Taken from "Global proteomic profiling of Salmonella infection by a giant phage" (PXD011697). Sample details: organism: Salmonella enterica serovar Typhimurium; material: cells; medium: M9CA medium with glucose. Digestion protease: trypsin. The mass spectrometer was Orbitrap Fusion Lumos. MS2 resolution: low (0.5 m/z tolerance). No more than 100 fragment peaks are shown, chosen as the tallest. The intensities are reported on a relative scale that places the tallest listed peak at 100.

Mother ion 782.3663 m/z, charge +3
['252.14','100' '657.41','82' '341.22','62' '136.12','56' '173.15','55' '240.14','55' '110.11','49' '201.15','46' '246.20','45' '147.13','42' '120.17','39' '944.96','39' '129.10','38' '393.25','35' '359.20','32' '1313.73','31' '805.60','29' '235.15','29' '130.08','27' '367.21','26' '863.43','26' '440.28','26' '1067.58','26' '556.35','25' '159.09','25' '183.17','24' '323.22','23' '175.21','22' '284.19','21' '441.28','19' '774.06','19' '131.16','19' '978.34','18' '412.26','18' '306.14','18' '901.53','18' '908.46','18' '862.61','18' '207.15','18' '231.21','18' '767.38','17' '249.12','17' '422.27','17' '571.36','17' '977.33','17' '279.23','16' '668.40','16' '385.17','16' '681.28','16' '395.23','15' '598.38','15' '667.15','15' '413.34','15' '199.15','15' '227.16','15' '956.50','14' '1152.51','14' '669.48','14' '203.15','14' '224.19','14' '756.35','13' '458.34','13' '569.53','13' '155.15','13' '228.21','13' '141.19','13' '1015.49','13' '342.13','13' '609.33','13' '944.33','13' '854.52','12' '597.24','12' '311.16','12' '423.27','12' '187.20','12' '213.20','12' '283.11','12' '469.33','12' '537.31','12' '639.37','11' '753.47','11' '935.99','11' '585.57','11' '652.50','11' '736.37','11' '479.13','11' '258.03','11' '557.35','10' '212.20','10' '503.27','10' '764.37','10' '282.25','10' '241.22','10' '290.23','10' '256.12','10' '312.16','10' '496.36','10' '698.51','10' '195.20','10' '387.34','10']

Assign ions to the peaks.
y1 at 147.13; y2 at 246.20; y3 at 393.25; y4 at 556.35; y8 at 1015.49; y9 at 1152.51; y14++ at 805.60; b2 at 159.09; b4 at 359.20; b5 at 458.34; b7 at 736.37; b12++ at 597.24; y1-H2O at 129.10; b3-H2O at 240.14; b4-H2O at 341.22; b5-H2O at 440.28; imm H at 110.11; imm F at 120.17; imm Y at 136.12; y4 isotope at 557.35

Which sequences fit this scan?
GTVTVYDSQGNAHDMNVYFVK, 99%

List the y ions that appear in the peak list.
y1, y2, y3, y4, y8, y9 and y14.

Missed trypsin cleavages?
Zero missed sites.

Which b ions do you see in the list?
b2, b4, b5, b7 and b12.

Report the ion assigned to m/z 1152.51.
m/z 1152.51 represents y9, namely the last 9 residues (HDMNVYFVK), charge 1+.